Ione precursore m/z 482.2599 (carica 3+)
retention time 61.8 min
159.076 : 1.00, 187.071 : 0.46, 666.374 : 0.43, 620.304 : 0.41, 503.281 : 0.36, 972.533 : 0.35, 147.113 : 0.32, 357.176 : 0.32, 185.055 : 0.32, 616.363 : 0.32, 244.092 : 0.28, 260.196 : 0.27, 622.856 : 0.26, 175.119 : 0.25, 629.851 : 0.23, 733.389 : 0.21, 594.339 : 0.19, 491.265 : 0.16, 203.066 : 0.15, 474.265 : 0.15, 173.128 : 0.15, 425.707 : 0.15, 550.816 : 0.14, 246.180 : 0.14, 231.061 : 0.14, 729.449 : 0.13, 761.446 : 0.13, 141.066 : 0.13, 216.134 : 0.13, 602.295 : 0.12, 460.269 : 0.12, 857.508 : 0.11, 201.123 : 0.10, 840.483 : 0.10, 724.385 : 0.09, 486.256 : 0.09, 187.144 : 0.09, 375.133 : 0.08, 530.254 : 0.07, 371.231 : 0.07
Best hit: DAASKDQLINELK [99%]
Chemical formula: C61H105N17O23 | Calculated monoisotopic mass: 1443.7569 Da | Mass error: +0.7 ppm | Bonds covered: 10 of 12 | Protein: Golgin A3 (Golga3, D3ZLD5) | Organism: Rattus norvegicus | Observed mass: 1443.758 Da | Order not fixed by the main ion series: D1-A2, N10-E11
Assigned peaks: 147.113 is y1+, 260.196 is y2+, 503.281 is y4+, 616.363 is y5+, 729.449 is y6+, 857.508 is y7+, 972.533 is y8+, 550.816 is y9++, 594.339 is y10++, 629.851 is y11++, 187.071 is b2+, 371.231 is y3-H2O+, 486.256 is y4-NH3+, 840.483 is y7-NH3+, 159.076 is a2+, 216.134 is internal-SK, 244.092 is internal-DQ, 357.176 is internal-DQL

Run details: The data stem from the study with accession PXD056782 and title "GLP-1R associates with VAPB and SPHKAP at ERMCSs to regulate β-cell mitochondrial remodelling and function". The sample was sourced from Rattus norvegicus. Sample conditions: material: beta cell line (insulinoma cells); extract: anti-FLAG co-immunoprecipitate, on-bead tryptic digest. Digestion enzyme: trypsin. Acquisition details: instrument Q Exactive, fragmentation HCD.